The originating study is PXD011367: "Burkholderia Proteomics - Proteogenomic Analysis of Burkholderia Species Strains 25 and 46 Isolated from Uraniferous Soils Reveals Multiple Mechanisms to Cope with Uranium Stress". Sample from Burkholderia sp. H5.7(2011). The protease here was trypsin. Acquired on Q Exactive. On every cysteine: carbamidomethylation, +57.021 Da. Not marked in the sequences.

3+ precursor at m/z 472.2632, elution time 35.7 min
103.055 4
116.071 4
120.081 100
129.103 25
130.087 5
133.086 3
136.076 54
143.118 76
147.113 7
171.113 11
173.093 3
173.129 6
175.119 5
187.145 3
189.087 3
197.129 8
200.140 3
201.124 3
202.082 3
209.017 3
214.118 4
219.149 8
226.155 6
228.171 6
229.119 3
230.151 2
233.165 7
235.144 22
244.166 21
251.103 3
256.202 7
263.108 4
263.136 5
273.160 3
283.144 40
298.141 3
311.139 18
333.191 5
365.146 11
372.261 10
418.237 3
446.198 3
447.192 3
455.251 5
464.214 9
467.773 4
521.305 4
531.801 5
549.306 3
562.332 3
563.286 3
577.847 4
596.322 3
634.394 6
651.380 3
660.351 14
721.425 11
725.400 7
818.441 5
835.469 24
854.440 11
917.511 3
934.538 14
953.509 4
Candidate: GLFYVNSYVKPK (secure)
Mods: none | Calculated mass: 1413.7656 Da | Mass error: +1.5 ppm | Precursor neutral mass: 1413.768 Da | Order taken from the database: G1-L2, Y8-V9
Identified fragments:
- y1, 147.113
- y2, 244.166
- y3, 372.261
- y5, 634.394
- y6, 721.425
- y7, 835.469
- y7++, 418.237
- y8, 934.538
- y8++, 467.773
- y9++, 549.306
- b2, 171.113
- y1-H2O, 129.103
- y1-NH3, 130.087
- y2-H2O, 226.155
- y7-NH3, 818.441
- y8-NH3, 917.511
- a2, 143.118
- internal-NS, 202.082
- internal-VN, 214.118
- internal-VK, 228.171
- internal-SY, 251.103
- internal-FY-CO, 283.144
- internal-FY, 311.139
- internal-NSY, 365.146
- internal-YVNS, 464.214
- imm F, 120.081
- imm Y, 136.076